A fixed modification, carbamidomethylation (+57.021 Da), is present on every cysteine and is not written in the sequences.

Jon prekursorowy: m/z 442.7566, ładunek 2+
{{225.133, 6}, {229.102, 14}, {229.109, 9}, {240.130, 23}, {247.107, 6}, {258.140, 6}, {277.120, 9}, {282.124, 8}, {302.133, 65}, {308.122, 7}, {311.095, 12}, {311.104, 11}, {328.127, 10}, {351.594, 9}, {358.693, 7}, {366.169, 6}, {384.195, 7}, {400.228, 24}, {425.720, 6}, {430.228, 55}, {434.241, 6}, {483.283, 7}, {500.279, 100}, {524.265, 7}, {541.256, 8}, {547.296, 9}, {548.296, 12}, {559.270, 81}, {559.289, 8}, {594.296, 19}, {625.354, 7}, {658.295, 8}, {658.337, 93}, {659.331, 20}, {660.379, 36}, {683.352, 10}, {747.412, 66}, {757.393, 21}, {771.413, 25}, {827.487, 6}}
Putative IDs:
#1 LLVEKPGE (confidence 99%)
Mods: none; Share of listed intensity explained: 36%; Cleavages seen: 4 of 7; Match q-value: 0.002; Organism: Caulobacter vibrioides
Fragment matches:
{{225.133, 6} [?], {229.102, 14} [?], {229.109, 9} [?], {240.130, 23} [?], {247.107, 6} [?], {258.140, 6} [?], {277.120, 9} [?], {282.124, 8} [?], {302.133, 65} [y3], {308.122, 7} [?], {311.095, 12} [?], {311.104, 11} [?], {328.127, 10} [?], {351.594, 9} [?], {358.693, 7} [?], {366.169, 6} [?], {384.195, 7} [?], {400.228, 24} [?], {425.720, 6} [?], {430.228, 55} [y4], {434.241, 6} [precursor-NH3^2+], {483.283, 7} [?], {500.279, 100} [?], {524.265, 7} [?], {541.256, 8} [y5-H2O], {547.296, 9} [?], {548.296, 12} [?], {559.270, 81} [y5], {559.289, 8} [?], {594.296, 19} [?], {625.354, 7} [?], {658.295, 8} [?], {658.337, 93} [y6], {659.331, 20} [?], {660.379, 36} [?], {683.352, 10} [?], {747.412, 66} [?], {757.393, 21} [?], {771.413, 25} [?], {827.487, 6} [?]}

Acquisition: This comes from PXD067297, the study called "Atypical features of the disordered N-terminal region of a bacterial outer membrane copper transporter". The sample analysed here came from Caulobacter vibrioides NA1000. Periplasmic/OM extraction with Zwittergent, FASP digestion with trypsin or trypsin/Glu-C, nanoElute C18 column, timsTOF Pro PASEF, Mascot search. Sample details: strain: NA1000; medium: PYE. The digesting enzyme was trypsin. The experiment used timsTOF Pro as its mass spectrometer.